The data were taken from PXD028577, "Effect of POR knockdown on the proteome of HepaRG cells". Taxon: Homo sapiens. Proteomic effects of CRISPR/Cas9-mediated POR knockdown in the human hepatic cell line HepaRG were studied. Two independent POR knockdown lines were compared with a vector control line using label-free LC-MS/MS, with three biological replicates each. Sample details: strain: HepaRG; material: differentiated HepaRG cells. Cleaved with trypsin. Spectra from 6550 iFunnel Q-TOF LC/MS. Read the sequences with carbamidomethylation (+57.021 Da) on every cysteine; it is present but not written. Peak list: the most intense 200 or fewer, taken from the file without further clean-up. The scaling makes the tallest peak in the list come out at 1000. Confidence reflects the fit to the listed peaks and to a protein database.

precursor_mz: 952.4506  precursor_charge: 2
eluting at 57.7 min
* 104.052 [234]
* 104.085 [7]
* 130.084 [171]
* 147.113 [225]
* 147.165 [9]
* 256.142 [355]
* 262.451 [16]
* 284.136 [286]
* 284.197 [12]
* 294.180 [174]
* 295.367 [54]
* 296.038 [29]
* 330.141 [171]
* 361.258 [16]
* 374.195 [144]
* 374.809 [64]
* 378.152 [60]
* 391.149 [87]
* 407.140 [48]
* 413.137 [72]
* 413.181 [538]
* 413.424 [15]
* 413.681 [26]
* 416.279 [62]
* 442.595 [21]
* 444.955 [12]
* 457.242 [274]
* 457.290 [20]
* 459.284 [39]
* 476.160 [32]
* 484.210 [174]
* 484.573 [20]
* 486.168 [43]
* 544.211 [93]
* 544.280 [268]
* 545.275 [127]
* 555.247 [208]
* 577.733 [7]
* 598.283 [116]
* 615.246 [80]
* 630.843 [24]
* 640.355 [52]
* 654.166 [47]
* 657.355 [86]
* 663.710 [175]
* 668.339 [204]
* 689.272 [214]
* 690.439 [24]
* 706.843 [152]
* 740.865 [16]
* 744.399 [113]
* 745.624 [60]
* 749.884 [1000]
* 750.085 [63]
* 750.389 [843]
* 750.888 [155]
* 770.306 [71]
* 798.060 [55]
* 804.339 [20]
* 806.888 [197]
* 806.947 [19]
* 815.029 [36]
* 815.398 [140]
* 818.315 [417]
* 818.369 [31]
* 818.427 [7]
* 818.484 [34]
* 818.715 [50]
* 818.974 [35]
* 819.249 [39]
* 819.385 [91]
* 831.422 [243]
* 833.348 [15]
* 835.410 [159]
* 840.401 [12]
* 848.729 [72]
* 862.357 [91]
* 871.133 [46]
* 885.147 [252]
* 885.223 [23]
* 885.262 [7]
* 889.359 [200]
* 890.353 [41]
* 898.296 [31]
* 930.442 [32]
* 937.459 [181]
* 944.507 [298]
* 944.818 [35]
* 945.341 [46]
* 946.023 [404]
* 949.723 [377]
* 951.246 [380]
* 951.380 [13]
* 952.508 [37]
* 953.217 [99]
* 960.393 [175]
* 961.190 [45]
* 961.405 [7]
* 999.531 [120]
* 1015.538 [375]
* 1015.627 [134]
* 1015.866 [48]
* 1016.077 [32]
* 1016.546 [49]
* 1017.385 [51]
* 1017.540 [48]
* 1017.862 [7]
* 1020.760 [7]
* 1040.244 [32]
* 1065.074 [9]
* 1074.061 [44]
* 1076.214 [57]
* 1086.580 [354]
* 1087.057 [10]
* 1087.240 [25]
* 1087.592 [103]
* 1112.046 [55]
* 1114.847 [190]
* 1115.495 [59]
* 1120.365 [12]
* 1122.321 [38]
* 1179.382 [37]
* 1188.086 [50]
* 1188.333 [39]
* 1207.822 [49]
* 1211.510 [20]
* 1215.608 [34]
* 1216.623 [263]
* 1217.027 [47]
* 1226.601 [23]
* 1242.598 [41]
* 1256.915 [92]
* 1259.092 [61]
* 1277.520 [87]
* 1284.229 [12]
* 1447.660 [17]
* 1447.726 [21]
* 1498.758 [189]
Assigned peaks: 749.884 y13 2+, 750.389 y13 2+ M+1, 413.181 PWE internal, 818.315 b6, 1015.538 y9, 256.142 PW-CO internal, 1086.580 y10, 944.507 y8, 284.136 PW internal, 457.242 y3, 544.280 y4, 831.422 y7, 104.052 imm. M, 147.113 y1, 689.272 b5, 668.339 PWEAAL internal, 889.359 b7, 806.888 y14-NH3 2+, 1498.758 y13, 960.393 b8, 294.180 y2, 130.084 y1-NH3, 750.888 y13 2+ M+2, 815.398 y14 2+, 744.399 y6, 1087.592 y10 M+1, 657.355 y5, 378.152 a3, 486.168 b4-NH3, 1215.608 y11, 1447.660 b13, 740.865 y13-H2O 2+
Possible sequences: {"[Gln->pyro-Glu]-QYMPWEAALSSLSYFK": "99%"}
Formula: C91H126N18O25S; Error: +0.2 ppm; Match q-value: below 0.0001; Source protein: Aminopeptidase N (ANPEP, P15144); Species: Homo sapiens